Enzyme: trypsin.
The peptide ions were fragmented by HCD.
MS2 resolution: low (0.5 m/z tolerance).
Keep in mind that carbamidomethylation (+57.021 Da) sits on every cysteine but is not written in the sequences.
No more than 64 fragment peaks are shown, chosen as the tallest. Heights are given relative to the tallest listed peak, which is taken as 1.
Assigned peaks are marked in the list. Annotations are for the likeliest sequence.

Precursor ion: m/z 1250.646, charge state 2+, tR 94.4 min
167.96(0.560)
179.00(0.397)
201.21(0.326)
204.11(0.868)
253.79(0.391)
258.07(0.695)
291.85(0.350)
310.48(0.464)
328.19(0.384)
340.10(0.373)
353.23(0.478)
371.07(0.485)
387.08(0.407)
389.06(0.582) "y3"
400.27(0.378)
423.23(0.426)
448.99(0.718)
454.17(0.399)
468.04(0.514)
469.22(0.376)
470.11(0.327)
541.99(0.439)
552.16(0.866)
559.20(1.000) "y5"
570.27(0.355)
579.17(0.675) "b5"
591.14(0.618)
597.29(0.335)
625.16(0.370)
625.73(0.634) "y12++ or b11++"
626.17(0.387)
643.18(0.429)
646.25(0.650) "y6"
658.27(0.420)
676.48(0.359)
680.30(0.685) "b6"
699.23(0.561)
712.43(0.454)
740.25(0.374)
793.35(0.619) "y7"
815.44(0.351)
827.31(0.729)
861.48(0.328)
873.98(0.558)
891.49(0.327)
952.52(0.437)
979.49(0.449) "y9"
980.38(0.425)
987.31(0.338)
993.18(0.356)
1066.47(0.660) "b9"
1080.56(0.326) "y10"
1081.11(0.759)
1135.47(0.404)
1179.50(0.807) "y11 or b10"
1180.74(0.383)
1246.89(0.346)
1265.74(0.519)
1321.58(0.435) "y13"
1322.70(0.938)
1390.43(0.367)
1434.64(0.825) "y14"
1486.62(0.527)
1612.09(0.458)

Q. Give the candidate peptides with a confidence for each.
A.
- [Gln->pyro-Glu]-QKPELTEEQLAAVTADFSGLLEK, probability 99%

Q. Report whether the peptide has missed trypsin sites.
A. No, none.

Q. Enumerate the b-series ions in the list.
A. b5, b6 and b9.

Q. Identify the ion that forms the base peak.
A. For m/z 559.20, the assignment is y5: the last 5 residues (GLLEK), charge 1+.